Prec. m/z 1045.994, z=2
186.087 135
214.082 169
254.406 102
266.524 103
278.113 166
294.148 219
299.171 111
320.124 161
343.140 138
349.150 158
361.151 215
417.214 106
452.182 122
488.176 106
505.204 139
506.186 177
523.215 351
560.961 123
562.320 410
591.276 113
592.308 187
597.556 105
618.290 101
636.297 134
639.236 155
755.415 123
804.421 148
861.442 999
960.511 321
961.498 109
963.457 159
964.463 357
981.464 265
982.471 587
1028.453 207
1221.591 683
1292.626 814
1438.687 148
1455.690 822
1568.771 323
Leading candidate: SSYNALYAC(pam)SVGNQGSGTIK
Confidence in the match: 0.40
Other contenders: something else, 0.60
Assigned peaks:
186.087 135 NA internal
214.082 169 ?
254.406 102 ?
266.524 103 ?
278.113 166 YN internal
294.148 219 ?
299.171 111 NAL internal
320.124 161 b3-H2O
343.140 138 ?
349.150 158 YNA internal
361.151 215 ?
417.214 106 ?
452.182 122 b4
488.176 106 ?
505.204 139 b5-H2O
506.186 177 b5-NH3
523.215 351 b5
560.961 123 ?
562.320 410 y6
591.276 113 ?
592.308 187 ?
597.556 105 ?
618.290 101 b6-H2O
636.297 134 b6
639.236 155 ?
755.415 123 ?
804.421 148 y8
861.442 999 y9
960.511 321 y10
961.498 109 ?
963.457 159 ?
964.463 357 ?
981.464 265 ?
982.471 587 ?
1028.453 207 ?
1221.591 683 y12
1292.626 814 y13
1438.687 148 ?
1455.690 822 y14
1568.771 323 y15

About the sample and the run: The sample analysed here came from Flavobacterium johnsoniae UW101. The enzyme used for digestion was trypsin. Measured on Orbitrap Fusion Lumos.